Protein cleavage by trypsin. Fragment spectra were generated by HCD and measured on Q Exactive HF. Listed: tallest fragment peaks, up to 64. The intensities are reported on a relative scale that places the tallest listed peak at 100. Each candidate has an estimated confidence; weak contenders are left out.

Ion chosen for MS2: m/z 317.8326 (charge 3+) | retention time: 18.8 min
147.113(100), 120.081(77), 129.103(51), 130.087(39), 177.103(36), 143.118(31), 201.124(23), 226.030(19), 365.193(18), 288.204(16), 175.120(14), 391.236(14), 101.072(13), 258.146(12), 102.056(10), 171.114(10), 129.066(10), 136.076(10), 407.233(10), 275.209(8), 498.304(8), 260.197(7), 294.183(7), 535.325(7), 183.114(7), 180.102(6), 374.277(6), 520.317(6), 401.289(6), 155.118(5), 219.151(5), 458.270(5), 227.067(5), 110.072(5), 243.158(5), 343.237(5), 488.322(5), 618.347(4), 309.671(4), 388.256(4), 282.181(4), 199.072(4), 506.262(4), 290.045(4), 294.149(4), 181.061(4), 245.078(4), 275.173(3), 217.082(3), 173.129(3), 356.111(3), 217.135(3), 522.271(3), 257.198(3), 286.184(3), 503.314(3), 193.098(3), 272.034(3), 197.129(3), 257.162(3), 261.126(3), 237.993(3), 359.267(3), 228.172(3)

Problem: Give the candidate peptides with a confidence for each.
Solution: {"GFEDEVKK": "99%"}

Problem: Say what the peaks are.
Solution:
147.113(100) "y1+", 120.081(77) "Imm-F", 129.103(51) "y1-H2O+", 130.087(39) "y1-NH3+", 177.103(36) "a2+", 143.118(31) "?", 201.124(23) "?", 226.030(19) "?", 365.193(18) "y6-H2O++", 288.204(16) "?", 175.120(14) "?", 391.236(14) "?", 101.072(13) "?", 258.146(12) "?", 102.056(10) "Imm-E", 171.114(10) "?", 129.066(10) "?", 136.076(10) "?", 407.233(10) "?", 275.209(8) "y2+", 498.304(8) "?", 260.197(7) "?", 294.183(7) "?", 535.325(7) "?", 183.114(7) "?", 180.102(6) "?", 374.277(6) "y3+", 520.317(6) "?", 401.289(6) "?", 155.118(5) "?", 219.151(5) "?", 458.270(5) "?", 227.067(5) "internal-ED-H2O", 110.072(5) "?", 243.158(5) "y4-H2O++", 343.237(5) "?", 488.322(5) "?", 618.347(4) "y5+", 309.671(4) "?", 388.256(4) "?", 282.181(4) "?", 199.072(4) "?", 506.262(4) "?", 290.045(4) "?", 294.149(4) "?", 181.061(4) "?", 245.078(4) "internal-ED", 275.173(3) "?", 217.082(3) "internal-ED-CO", 173.129(3) "?", 356.111(3) "?", 217.135(3) "?", 522.271(3) "?", 257.198(3) "y2-H2O+", 286.184(3) "?", 503.314(3) "y4+", 193.098(3) "?", 272.034(3) "?", 197.129(3) "?", 257.162(3) "?", 261.126(3) "?", 237.993(3) "?", 359.267(3) "?", 228.172(3) "internal-VK"